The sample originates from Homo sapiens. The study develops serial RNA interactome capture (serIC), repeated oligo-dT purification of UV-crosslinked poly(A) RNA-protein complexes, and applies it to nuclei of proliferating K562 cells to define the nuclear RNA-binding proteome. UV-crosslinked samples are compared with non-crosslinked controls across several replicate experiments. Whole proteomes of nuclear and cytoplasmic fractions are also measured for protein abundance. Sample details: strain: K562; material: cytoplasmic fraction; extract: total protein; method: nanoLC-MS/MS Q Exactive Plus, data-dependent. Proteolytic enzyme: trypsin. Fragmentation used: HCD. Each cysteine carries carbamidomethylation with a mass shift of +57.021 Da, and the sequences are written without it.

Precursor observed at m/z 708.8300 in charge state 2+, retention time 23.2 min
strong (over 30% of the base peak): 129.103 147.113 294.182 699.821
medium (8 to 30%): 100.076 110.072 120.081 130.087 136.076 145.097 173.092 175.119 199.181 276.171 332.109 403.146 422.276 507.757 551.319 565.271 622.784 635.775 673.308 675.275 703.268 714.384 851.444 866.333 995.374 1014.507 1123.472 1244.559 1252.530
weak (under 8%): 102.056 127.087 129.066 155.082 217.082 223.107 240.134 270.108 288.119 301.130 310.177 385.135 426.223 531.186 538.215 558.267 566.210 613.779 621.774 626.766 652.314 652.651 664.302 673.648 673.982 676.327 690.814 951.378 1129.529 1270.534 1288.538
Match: ATDDYHYEKFK
ID confidence: 90%
PTMs: none | Cleavages seen: 10 of 10 | Species: Homo sapiens | Observed mass: 1415.645 Da
What each peak is: imm. E at 102.056, imm. H at 110.072, imm. F at 120.081, y1-H2O at 129.103, y1-NH3 at 130.087, imm. Y at 136.076, a2 at 145.097, y1 at 147.113, b2-H2O at 155.082, b2 at 173.092, internal TD at 217.082, b3-H2O at 270.108, y2-H2O at 276.171, b3 at 288.119, y2 at 294.182, internal YH at 301.130, internal TDD at 332.109, b4-H2O at 385.135, b4 at 403.146, y3 at 422.276, y6++ at 426.223, y7++ at 507.757, internal DDYH at 531.186, a5 at 538.215, y4 at 551.319, internal HYEK at 558.267, y8++ at 565.271, b5 at 566.210, y9-H2O++ at 613.779, y9++ at 622.784, b10-H2O++ at 626.766, b10++ at 635.775, y10-H2O++ at 664.302, y10++ at 673.308, a6 at 675.275, parent-H2O++ at 699.821, b6 at 703.268, y5 at 714.384, y6 at 851.444, b7 at 866.333, b8 at 995.374, y7 at 1014.507, b9 at 1123.472, y8 at 1129.529, y9 at 1244.559, b10-H2O at 1252.530, b10 at 1270.534